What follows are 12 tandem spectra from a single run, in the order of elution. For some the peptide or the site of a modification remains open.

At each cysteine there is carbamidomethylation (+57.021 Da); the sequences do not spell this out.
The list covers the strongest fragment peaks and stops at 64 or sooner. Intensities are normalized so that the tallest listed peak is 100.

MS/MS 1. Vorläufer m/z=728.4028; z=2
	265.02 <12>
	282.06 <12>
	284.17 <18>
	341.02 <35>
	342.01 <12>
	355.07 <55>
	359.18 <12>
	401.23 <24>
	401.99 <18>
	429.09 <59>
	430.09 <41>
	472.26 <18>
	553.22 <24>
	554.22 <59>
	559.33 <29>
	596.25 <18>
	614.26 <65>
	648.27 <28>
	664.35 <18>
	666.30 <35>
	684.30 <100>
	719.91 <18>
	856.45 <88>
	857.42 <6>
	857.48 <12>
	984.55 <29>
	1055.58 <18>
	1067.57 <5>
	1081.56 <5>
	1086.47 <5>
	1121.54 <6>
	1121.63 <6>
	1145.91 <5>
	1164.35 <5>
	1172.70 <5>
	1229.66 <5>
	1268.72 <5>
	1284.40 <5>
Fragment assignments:
284.17  y2
856.45  y8
1055.58  y10
401.23  b4
472.26  b5
984.55  b10
1067.57  b11-18
Best match: GMVLAKPSTVTSHK
How sure: probable, 90%
Backbone bonds with an ion: 5 of 13; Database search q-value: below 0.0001; Residues the ladder does not order: G1-L4, P7-V10, T11-S12, H13-K14

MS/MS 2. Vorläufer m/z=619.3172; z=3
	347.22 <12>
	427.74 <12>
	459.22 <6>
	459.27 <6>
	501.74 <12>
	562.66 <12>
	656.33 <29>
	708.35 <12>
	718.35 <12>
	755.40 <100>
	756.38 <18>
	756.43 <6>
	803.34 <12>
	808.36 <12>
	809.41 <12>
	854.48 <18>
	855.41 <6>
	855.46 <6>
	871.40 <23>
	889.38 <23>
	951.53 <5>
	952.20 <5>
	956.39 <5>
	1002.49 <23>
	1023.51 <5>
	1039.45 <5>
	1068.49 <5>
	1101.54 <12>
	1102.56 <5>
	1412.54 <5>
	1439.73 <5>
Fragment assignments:
656.33  y6
755.40  y7
854.48  y8
427.74  y8(2+)
889.38  b9
1002.49  b10
501.74  b10(2+)
1101.54  b11
855.41  b17(2+)
Best match: GEVKSEGDSLVVDGHSIK
How sure: probable, 90%
Backbone bonds with an ion: 5 of 17; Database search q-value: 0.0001; Residues the ladder does not order: G1-S9, D13-I17

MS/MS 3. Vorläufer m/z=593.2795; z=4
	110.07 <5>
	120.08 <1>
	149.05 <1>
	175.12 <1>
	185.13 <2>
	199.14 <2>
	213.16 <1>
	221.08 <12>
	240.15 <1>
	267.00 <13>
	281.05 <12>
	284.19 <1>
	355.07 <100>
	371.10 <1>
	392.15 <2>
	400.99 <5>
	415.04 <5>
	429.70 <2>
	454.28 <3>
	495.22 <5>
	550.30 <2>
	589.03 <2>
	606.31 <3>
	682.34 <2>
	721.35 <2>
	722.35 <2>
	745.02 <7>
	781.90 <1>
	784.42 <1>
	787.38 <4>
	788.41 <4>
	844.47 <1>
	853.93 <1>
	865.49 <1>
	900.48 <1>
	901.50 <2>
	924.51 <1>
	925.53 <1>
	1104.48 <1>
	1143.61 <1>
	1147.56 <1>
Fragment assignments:
175.12  y1
606.31  y5
429.70  y7(2+)
495.22  y8(2+)
745.02  y19(3+)
682.34  b12-18(2+)
589.03  parent-17(4+)
110.07  imm H
120.08  imm F
Best match: HPLDKINTAFEDMHDGTCIR
How sure: probable, 90%
Backbone bonds with an ion: 5 of 19; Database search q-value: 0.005; Residues the ladder does not order: P2-D12, H14-D15, G16-I19

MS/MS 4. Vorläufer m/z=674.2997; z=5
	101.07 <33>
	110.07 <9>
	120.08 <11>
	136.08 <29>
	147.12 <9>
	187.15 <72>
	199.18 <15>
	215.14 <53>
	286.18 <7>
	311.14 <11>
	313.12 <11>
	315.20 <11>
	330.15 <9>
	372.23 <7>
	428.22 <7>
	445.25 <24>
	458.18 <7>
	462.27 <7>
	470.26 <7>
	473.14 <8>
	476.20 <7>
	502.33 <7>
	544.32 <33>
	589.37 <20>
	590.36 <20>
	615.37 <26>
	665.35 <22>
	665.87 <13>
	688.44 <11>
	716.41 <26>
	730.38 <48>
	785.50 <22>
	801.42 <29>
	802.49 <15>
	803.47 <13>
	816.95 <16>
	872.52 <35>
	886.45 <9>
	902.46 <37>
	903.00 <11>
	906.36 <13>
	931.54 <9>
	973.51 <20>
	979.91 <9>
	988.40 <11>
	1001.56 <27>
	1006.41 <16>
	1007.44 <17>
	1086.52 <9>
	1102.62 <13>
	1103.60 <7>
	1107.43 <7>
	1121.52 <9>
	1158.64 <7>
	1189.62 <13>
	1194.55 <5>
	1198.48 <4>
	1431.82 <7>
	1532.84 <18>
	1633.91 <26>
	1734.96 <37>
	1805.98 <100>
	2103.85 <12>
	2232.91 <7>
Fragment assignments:
445.25  y4
544.32  y5
615.37  y6
730.38  y7
801.42  y8
902.46  y9
973.51  y10
988.40  b18(2+)
2103.85  b19
428.22  y4-17
313.12  b3-18
473.14  b4-18
1006.41  b9-18
906.36  b17-17(2+)
1107.43  b20-18(2+)
120.08  imm F
136.08  imm Y
Best match: ESNCPHADLSGYTHDGSFQQYATADAVQAAR
How sure: probable, 90%
Backbone bonds with an ion: 9 of 30; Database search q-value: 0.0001; Residues the ladder does not order: E1-F18, Q20-Y21, Q28-R31

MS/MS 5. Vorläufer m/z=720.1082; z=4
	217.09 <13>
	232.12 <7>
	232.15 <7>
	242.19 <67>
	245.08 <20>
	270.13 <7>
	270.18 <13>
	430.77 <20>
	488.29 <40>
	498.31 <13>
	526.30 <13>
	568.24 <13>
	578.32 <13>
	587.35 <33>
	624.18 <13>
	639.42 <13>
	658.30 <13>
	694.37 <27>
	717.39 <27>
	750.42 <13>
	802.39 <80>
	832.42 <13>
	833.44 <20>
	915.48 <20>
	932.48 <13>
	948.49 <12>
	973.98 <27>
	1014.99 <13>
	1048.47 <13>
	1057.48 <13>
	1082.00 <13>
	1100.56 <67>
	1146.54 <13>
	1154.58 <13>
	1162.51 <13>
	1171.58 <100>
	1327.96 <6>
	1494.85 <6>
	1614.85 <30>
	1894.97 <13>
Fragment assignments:
488.29  y4
587.35  y5
932.48  y8
1162.51  y10
915.48  b8
750.42  b14(2+)
1614.85  b15
1014.99  b19-18(2+)
Best match: VPGFKKEETAVEALDTDDTDEVAIER
How sure: probable, 90%
Backbone bonds with an ion: 7 of 25; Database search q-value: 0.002; Residues the ladder does not order: V1-E8, T9-L14, T19-E21, A23-R26

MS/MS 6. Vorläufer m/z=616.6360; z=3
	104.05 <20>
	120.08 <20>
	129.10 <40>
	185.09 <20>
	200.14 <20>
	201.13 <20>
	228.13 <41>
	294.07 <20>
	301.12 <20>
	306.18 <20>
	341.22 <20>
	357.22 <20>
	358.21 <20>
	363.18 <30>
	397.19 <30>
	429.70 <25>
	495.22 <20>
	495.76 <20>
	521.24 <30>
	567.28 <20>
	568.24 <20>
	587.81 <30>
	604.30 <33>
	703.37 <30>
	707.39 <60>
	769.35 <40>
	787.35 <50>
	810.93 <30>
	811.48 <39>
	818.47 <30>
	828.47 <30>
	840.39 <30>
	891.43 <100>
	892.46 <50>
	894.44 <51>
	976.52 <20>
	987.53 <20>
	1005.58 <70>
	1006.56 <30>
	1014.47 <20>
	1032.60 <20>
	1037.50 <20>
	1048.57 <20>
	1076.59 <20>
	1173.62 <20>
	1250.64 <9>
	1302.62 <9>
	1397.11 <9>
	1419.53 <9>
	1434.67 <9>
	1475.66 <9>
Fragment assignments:
604.30  y5
703.37  y6
891.43  y8
787.35  b8
1014.47  b11
567.28  b6-18
769.35  b8-18
228.13  int(AVG)
Best match: QQSAAVDSAVGMVNSVER
How sure: probable, 90%
Backbone bonds with an ion: 5 of 17; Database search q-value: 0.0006; Residues the ladder does not order: Q1-S8, A9-V10, N14-R18

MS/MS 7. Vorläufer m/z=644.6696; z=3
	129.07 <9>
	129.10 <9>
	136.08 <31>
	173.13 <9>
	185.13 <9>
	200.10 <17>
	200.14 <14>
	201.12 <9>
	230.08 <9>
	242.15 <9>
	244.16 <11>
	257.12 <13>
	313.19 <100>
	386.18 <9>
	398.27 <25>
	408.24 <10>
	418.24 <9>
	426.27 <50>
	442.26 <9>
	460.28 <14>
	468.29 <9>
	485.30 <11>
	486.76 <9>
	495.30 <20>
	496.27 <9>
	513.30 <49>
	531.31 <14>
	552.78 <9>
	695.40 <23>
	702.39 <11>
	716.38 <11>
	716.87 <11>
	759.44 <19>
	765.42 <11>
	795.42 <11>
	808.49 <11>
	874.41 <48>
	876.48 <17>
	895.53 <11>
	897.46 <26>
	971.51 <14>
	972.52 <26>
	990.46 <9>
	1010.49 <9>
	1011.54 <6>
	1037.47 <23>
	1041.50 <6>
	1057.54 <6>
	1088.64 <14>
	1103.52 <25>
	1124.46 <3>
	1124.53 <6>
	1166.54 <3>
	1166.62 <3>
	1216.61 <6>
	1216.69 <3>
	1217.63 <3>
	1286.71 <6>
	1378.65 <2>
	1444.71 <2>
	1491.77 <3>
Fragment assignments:
244.16  y2
874.41  y8
1037.47  y9
695.40  b7
808.49  b8
129.10  y1-18
136.08  imm Y
Best match: AKIDPLGISYGDTEDLPK
How sure: probable, 90%
Backbone bonds with an ion: 5 of 17; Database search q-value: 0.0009; Residues the ladder does not order: A1-G7, G11-L16, P17-K18

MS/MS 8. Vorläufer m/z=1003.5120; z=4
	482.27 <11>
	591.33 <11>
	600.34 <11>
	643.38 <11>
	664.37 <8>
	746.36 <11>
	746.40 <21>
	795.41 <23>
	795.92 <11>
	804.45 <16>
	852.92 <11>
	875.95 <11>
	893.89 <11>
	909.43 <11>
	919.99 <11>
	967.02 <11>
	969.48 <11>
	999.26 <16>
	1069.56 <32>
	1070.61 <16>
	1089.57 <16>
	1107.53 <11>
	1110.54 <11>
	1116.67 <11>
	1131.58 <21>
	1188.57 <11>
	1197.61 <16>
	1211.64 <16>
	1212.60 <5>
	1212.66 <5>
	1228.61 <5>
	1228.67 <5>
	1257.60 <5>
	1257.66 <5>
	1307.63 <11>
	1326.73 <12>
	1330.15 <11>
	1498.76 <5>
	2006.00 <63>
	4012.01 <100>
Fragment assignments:
1069.56  y9
1197.61  y10
795.41  y14(2+)
852.92  y15(2+)
1188.57  y22(2+)
1307.63  y24(2+)
746.40  b7
1326.73  b12
875.95  b16(2+)
1089.57  b21(2+)
591.33  b6-18
967.02  b18-18(2+)
1330.15  b26-18(2+)
999.26  parent-17(4+)
2006.00  parent(2+)
Best match: LSALSHHPVVWVATHDSIGLGEDGPTHQPVETLAHFR
How sure: probable, 90%
Backbone bonds with an ion: 10 of 36; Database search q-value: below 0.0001; Residues the ladder does not order: L1-H7, P8-V12, T14-H15, S17-G21, G24-H27, P29-R37

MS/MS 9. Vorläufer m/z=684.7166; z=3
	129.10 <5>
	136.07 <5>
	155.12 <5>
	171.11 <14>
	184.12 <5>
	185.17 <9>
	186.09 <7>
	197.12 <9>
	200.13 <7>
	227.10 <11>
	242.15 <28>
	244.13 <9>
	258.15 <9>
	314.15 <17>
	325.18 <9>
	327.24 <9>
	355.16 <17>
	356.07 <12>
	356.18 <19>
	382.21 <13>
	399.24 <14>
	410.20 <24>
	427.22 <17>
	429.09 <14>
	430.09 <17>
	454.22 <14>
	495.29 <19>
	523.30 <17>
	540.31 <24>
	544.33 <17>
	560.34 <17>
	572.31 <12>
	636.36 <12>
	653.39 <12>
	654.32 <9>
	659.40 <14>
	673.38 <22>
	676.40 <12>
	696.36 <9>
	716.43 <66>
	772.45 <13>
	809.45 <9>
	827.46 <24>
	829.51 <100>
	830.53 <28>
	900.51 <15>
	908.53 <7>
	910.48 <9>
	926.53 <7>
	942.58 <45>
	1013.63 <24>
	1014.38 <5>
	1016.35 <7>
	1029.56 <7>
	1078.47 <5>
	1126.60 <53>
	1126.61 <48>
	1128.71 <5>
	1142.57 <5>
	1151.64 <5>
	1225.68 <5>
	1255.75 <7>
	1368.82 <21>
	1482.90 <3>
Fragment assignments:
673.38  y7
772.45  y8
900.51  y9
1029.56  y10
1126.61  y11
1225.68  y12
242.15  b3
827.46  b9
926.53  b10
129.10  y1-18
696.36  b8-18
809.45  b9-18
908.53  b10-18
Best match: GALISQSGIVPEQVEAIAAAK
How sure: probable, 90%
Backbone bonds with an ion: 7 of 20; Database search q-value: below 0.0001; Residues the ladder does not order: G1-L3, I4-I9, E15-K21

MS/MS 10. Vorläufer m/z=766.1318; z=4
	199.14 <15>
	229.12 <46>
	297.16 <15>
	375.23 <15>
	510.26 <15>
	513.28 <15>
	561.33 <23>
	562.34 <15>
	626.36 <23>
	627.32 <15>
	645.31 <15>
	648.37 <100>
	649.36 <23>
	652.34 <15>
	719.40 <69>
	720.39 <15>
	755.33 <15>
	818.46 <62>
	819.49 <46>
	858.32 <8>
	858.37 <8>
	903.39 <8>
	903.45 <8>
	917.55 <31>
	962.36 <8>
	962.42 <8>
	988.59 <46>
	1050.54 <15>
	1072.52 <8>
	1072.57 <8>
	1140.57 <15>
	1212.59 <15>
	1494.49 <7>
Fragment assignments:
375.23  y3
561.33  y5
648.37  y6
719.40  y7
818.46  y8
917.55  y9
988.59  y10
229.12  b2
626.36  b6
510.26  b5-17
199.14  int(VV)
Best match: DLINAVLSDAGEHGENYSSTAVVASSVLSR
How sure: probable, 90%
Backbone bonds with an ion: 9 of 29; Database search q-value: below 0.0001; Residues the ladder does not order: D1-L2, I3-V6, L7-T20, S26-V27, L28-R30

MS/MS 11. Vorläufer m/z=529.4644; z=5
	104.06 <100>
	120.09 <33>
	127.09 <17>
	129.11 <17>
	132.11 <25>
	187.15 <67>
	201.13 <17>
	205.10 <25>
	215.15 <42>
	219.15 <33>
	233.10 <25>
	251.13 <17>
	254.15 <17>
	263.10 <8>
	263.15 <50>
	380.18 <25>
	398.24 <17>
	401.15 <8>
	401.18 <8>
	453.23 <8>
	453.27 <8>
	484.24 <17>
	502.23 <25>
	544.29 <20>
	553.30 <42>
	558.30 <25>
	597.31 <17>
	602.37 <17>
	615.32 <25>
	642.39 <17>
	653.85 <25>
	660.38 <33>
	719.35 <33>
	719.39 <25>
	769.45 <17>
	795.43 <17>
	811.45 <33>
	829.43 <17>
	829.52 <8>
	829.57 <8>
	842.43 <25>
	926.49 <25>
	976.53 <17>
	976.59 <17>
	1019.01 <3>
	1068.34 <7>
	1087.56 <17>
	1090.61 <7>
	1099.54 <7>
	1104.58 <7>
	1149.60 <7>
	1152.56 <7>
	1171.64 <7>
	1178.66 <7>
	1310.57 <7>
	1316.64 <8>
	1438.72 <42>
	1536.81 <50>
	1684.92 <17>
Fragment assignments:
976.53  y9
1104.58  y10
719.35  y13(2+)
842.43  y15(2+)
829.43  b8
1087.56  y10-17
544.29  y10-17(2+)
104.06  imm M
Best match: TIDIDGLTMFVMAMQGMKPHHAAK
How sure: uncertain, 60%

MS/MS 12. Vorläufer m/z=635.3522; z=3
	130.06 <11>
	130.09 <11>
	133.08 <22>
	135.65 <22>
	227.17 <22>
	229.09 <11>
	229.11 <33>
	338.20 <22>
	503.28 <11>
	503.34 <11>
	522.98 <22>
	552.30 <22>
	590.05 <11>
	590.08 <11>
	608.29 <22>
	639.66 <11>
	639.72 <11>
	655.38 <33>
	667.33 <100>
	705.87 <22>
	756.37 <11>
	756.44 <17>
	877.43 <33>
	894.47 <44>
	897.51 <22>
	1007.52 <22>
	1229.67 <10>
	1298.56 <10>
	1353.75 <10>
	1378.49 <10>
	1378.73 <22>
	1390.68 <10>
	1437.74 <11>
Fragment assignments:
552.30  y4
667.33  y5
894.47  y7
1007.52  y8
1378.73  y11
227.17  b2
897.51  b7
130.09  y1-17
877.43  y7-17
229.11  int(LD)
Best match: ILWLLEELNLDYELK
How sure: probable, 90%
Backbone bonds with an ion: 6 of 14; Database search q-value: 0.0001; Residues the ladder does not order: W3-L4, L5-E7, N9-L10, Y12-K15

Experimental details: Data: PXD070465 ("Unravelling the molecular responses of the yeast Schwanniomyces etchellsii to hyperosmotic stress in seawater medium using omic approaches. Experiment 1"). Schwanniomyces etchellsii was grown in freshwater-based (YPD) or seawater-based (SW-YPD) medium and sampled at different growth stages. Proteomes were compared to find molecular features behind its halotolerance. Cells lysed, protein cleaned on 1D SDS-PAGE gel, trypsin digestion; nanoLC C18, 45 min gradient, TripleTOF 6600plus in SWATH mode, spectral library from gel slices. Sample conditions: organism: Schwanniomyces etchellsii; strain: CECT 11406; material: yeast cells. The peptides come from proteins digested with trypsin. Spectrometer: TripleTOF 6600+.